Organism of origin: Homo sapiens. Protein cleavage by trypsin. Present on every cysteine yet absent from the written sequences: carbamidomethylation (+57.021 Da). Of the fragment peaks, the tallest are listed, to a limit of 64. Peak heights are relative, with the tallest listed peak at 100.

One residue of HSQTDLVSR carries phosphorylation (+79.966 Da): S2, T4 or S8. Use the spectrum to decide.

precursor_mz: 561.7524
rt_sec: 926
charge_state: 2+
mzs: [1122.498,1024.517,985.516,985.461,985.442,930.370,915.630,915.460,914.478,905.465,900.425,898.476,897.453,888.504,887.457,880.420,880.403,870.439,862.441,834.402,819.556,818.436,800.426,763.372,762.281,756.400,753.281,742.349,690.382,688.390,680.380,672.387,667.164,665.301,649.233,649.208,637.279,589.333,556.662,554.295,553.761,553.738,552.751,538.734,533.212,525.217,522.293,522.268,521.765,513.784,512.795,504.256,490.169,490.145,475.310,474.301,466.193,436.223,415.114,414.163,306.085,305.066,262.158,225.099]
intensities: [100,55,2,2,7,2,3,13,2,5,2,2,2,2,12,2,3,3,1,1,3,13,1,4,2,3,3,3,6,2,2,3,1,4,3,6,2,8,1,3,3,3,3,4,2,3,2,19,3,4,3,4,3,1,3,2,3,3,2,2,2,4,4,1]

The site turns out to be S2: HS(+79.97)QTDLVSR. On the basis of b2 at 305.066, y6 at 690.382 and y7 at 818.436, the site that fits is S2, not T4. y5 at 589.333, y6 at 690.382 and y7 at 818.436 will fit S2 but will not fit S8.

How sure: 0.99
Peak assignments:
1122.498,parent
818.436,y7
887.457,y8-98
589.333,y5
985.442,y8
690.382,y6
649.208,b5
763.372,b7-98
305.066,b2
552.751,parent-18(2+)
762.281,b6
930.370,b8-18
415.114,b3-18
474.301,y4
800.426,y7-18